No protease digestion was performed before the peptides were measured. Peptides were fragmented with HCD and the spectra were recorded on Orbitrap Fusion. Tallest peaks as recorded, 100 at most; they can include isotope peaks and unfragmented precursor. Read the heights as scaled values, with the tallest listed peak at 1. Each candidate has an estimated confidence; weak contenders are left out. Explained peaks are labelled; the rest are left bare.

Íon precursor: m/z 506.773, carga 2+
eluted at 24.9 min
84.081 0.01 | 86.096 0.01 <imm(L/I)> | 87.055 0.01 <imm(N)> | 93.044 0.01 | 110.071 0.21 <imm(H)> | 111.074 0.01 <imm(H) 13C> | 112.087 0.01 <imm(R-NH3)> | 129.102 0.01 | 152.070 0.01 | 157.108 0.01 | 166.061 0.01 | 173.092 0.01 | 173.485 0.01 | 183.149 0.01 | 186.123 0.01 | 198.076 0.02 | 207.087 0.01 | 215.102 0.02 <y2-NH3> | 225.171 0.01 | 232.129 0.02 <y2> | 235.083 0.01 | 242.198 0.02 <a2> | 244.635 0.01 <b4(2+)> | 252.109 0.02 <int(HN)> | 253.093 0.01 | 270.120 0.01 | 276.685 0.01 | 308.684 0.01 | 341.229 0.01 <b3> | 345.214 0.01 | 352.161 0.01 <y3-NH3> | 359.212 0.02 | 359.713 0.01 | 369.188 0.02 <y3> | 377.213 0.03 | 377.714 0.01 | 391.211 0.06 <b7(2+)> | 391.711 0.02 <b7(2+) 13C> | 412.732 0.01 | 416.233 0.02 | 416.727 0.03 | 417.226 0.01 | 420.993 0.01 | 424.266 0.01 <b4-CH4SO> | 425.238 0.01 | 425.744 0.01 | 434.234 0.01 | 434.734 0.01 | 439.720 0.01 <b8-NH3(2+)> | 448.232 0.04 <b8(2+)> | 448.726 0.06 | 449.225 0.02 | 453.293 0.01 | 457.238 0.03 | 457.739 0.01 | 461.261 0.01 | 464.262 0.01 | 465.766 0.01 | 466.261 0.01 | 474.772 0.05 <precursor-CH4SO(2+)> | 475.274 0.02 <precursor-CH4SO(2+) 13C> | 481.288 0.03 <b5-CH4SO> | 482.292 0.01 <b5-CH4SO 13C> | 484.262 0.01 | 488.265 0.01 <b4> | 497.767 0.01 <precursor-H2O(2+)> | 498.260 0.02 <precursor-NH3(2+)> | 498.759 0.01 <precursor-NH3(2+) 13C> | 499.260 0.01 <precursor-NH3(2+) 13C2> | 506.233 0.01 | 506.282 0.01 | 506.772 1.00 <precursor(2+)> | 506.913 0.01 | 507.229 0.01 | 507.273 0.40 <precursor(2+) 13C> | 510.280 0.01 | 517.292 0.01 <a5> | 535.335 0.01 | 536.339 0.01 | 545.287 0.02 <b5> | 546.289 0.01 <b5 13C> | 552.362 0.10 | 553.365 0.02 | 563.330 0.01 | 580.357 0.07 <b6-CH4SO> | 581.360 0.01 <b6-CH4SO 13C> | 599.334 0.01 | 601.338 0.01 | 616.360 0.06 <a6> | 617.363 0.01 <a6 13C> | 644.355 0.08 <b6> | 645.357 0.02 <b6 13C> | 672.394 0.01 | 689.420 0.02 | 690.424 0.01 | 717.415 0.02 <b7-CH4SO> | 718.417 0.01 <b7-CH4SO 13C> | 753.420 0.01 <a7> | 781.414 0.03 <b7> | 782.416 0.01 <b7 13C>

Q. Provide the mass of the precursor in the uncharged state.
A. First m/z − 1.00728, then × 2: 1011.531 Da.

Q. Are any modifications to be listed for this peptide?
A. Yes: oxidation on M4.

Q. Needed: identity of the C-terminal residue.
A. V (valine).

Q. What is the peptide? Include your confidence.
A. RIAM[Oxidation]GVHNV - 99%

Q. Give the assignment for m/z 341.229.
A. At m/z 341.229: b3, corresponding to the first 3 residues (RIA), charge 1+.

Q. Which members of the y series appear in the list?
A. y2 and y3.